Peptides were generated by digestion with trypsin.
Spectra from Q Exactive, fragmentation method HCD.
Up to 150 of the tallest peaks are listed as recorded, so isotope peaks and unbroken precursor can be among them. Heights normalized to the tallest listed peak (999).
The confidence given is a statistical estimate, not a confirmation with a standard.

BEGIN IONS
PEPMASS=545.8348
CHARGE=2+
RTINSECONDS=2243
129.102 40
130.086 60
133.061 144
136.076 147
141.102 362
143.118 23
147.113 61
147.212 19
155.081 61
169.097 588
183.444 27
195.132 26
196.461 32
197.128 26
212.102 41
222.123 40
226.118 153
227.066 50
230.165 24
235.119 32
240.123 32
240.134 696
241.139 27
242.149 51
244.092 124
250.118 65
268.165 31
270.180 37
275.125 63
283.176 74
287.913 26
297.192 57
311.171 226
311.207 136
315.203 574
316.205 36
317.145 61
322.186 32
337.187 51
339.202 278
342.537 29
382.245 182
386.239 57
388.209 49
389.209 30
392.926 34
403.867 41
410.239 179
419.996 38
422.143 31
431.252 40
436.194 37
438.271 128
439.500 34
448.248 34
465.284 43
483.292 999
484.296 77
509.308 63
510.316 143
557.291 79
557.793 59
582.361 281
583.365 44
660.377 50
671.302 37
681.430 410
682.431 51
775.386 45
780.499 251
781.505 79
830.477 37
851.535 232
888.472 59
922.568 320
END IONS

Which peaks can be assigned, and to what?
  483.292 y5
  240.134 b3
  169.097 b2
  315.203 y3
  681.430 y7
  141.102 a2
  922.568 y10
  582.361 y6
  339.202 internal-PAAV
  780.499 y8
  851.535 y9
  311.171 b4
  382.245 a5
  410.239 b5
  510.316 y11^2+
  438.271 internal-PAAVV
  781.505 y8 iso1
  484.296 y5 iso1
  283.176 a4
  509.308 b6
  147.113 y1
  130.086 y1-NH3
  297.192 y3-H2O
  386.239 y4
  242.149 internal-AAV
  337.187 internal-PAPA
  682.431 y7 iso1
  583.365 y6 iso1
  129.102 y1-H2O
  222.123 b3-H2O
  270.180 internal-AVV
  316.205 y3 iso1
  268.165 internal-VPA
  241.139 b3 iso1
  197.128 internal-VP

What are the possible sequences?
APAAVVVPAPAK - very strong, 99%

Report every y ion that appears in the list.
y1, y3, y4, y5, y6, y7, y8, y9, y10 and y11.

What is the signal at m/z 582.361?
m/z 582.361 is due to y6, that is, the last 6 residues (VPAPAK), charge 1+.

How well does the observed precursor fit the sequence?
Against the calculated m/z of 545.8346, the error is +0.4 ppm.

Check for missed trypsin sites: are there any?
Missed cleavages: none.